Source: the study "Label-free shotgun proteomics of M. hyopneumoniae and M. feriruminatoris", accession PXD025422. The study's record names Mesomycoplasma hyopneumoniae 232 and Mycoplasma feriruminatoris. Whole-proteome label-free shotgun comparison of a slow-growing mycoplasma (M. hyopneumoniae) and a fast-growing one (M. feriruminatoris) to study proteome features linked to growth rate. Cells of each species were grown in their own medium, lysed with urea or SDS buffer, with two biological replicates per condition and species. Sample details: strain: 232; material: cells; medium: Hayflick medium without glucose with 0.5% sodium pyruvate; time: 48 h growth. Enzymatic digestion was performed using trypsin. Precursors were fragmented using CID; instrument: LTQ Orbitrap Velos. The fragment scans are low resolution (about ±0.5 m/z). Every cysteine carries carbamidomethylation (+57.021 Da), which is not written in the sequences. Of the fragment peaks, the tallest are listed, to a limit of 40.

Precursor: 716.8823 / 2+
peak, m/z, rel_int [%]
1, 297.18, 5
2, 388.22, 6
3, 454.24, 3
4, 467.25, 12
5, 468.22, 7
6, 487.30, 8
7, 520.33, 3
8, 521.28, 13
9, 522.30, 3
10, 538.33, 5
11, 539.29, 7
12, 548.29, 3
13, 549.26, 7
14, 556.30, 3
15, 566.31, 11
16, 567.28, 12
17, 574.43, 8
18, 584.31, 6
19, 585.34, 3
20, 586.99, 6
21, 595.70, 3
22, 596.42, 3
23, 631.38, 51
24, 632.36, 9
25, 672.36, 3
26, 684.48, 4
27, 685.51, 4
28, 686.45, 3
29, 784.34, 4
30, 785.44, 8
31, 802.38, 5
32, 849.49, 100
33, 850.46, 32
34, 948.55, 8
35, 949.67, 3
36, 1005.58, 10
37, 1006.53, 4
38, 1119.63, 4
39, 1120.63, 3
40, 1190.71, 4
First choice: EIANGVFAGSVNVR (0.99)
Modifications: none | Chemical formula: C62H101N19O20 | Mass error: +2.1 ppm | Backbone bonds with an ion: 9 of 13 | From protein: Potassium uptake protein (ktrA, Q5ZZZ4) | Species: Mesomycoplasma hyopneumoniae | Measured neutral mass: 1431.750 Da
What each peak is: y(3) at 388.22, y(4) at 487.30, y(5) at 574.43, y(6) at 631.38, y(8) at 849.49, y(9) at 948.55, y(10) at 1005.58, y(11) at 1119.63, y(12) at 1190.71, b(6) at 584.31, b(8) at 802.38, y(7)-18 at 684.48, b(3)-17 at 297.18, b(5)-18 at 467.25, b(6)-18 at 566.31, b(6)-17 at 567.28, b(8)-18 at 784.34, b(8)-17 at 785.44, b(6) 13C at 585.34, y(6) 13C at 632.36, y(8) 13C at 850.46, y(9) 13C at 949.67, y(10) 13C at 1006.53, y(11) 13C at 1120.63